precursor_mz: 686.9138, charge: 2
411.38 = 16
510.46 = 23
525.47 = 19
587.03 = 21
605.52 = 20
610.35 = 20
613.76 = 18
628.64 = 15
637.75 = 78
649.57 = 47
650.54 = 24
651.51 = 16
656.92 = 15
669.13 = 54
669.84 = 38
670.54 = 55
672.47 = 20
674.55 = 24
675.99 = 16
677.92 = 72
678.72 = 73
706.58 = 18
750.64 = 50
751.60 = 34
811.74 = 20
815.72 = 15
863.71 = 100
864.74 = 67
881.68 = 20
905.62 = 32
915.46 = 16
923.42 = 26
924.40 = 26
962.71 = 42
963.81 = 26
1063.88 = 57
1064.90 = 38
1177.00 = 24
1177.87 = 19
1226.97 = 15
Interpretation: VPITVITGFLGAGK
Confidence: almost certain
Formula: C65H109N15O17
Calculated mass: 1371.8126 Da
Backbone bonds with an ion: 8 of 13
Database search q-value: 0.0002
Observed mass: 1371.813 Da
Order not shown by the fragments: G8-G13
Marked peaks:
649.57	y7
750.64	y8
863.71	y9
962.71	y10
1063.88	y11
1177.00	y12
637.75	y13^2+
411.38	b4
510.46	b5
1226.97	b13
628.64	y13-H2O^2+
605.52	b6-H2O
706.58	b7-H2O
677.92	p-H2O^2+
650.54	y7 isotope
864.74	y9 isotope
963.81	y10 isotope
1064.90	y11 isotope
1177.87	y12 isotope

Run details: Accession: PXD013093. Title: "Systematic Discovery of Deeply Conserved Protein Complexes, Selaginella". Sample from Selaginella moellendorffii. Sample details: run type: fraction series; material: green tissue; extract: native protein extract, size exclusion chromatography; fraction: SEC fraction 06. Proteolysis: trypsin. Measurements were performed with Orbitrap Fusion Lumos as the instrument. Fragment tolerance: 0.5 m/z.